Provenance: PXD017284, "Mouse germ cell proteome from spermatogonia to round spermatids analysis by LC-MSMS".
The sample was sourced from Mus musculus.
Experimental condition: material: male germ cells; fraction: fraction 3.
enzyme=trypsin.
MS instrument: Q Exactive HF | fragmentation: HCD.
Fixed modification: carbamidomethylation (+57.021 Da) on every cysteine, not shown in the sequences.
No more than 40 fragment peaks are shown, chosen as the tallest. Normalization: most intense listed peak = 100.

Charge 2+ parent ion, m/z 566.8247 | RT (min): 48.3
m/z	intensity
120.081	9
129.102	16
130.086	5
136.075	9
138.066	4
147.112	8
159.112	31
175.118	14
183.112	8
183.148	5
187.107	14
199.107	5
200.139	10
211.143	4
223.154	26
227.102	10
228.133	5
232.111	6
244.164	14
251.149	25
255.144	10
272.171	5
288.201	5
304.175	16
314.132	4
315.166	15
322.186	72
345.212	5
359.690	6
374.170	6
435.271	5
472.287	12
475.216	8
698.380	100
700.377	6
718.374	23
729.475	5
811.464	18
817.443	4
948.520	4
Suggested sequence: ALHIPESLPR
Match probability: 0.99
Calculated monoisotopic mass: 1131.6400 Da
Mass error: -4.6 ppm
Matched intensity: 60%
Bonds covered: 6 of 9
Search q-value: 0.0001
Protein match: Lysosomal protective protein (Ctsa, P16675)
Neutral mass: 1131.635 Da
Stretches of unproven order: A1-L2, P5-E6, S7-L8
Fragment assignments:
175.118  y1
272.171  y2
472.287  y4
698.380  y6
811.464  y7
948.520  y8
322.186  b3
435.271  b4
255.144  y2-NH3
304.175  b3-H2O
183.148  internal-IP-CO
199.107  internal-PE-CO
211.143  internal-IP
223.154  internal-LH-CO
227.102  internal-PE
251.149  internal-LH
314.132  internal-PES